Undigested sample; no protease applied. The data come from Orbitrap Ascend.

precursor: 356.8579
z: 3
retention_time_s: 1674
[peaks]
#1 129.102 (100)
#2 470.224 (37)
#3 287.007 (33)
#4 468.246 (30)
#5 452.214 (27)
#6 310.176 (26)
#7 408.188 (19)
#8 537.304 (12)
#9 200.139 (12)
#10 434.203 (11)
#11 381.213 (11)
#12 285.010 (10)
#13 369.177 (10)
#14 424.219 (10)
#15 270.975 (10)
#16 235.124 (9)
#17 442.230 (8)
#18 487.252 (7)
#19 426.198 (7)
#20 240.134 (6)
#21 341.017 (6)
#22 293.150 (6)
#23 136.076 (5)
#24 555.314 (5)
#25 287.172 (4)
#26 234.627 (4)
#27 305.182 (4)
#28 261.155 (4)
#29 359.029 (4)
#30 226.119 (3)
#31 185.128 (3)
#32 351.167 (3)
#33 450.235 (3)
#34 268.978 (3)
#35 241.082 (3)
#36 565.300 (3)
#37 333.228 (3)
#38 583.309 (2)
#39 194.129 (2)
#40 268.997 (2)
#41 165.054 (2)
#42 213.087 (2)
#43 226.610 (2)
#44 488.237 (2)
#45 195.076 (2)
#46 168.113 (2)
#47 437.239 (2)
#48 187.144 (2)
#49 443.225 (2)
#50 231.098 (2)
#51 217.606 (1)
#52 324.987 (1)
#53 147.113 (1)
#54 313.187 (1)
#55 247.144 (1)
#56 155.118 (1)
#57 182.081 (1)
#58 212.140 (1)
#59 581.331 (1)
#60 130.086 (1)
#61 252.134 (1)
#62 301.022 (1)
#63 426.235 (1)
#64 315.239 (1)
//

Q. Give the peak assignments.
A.
y1 +Y	182.081
y2 +K	310.176
y3 +A	381.213
y4 +S	468.246
y4 2+	234.627
y5 +I	581.331
b4	488.237
y2-NH3	293.150
y4-H2O	450.235
b2-H2O	241.082
b3-H2O	369.177
b4-H2O	470.224
b5-H2O	583.309
a2	231.098
SAK internal	287.172
imm(Y)	136.076

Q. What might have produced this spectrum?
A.
* EEKTISAKY (prob. 0.99)

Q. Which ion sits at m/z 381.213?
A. Peak m/z 381.213 -> y3: the last 3 residues (AKY), charge 1+.

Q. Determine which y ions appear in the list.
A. y1, y2, y3, y4 and y5.

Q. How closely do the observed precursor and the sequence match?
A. The calculated m/z comes out at 356.8572, for an error of +1.8 ppm.